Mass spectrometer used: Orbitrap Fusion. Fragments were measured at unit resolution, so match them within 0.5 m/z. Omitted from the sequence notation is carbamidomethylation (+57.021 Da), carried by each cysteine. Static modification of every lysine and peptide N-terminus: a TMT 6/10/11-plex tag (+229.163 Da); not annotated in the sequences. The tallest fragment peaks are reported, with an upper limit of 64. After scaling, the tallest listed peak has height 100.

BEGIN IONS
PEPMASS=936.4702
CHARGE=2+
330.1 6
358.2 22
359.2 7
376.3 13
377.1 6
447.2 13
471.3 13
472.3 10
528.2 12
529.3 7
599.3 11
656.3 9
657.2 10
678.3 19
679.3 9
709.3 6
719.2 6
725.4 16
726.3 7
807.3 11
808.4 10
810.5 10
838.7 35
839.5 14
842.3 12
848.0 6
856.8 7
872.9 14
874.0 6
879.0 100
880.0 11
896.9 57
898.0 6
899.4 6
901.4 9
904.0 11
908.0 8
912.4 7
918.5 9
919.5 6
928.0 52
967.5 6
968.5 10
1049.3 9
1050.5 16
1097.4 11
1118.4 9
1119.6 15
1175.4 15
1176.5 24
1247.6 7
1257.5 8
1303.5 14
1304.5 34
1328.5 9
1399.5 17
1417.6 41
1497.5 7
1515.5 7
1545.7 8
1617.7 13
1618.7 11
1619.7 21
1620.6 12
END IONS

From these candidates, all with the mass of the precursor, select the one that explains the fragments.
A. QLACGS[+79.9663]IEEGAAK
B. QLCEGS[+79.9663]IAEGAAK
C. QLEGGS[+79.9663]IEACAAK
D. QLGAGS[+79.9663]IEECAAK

Selected: D, QLGAGS[+79.9663]IEECAAK. How many b and y ions match? 4 for A, 6 for B, 6 for C and 10 for D.

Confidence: very high
Ion assignments: {"376.3": "y_1", "447.2": "y_2", "678.3": "y_4", "807.3": "y_5", "1049.3": "y_7", "358.2": "b_1", "471.3": "b_2", "528.2": "b_3", "599.3": "b_4", "656.3": "b_5", "1118.4": "y_8-H3PO4", "1175.4": "y_9-H3PO4", "1303.5": "y_11-H3PO4", "1497.5": "y_12-NH3", "725.4": "b_6-H3PO4", "967.5": "b_8-H3PO4", "1176.5": "b_9-H2O", "330.1": "a_1", "679.3": "y_4 M+1", "726.3": "b_6-H3PO4 M+1"}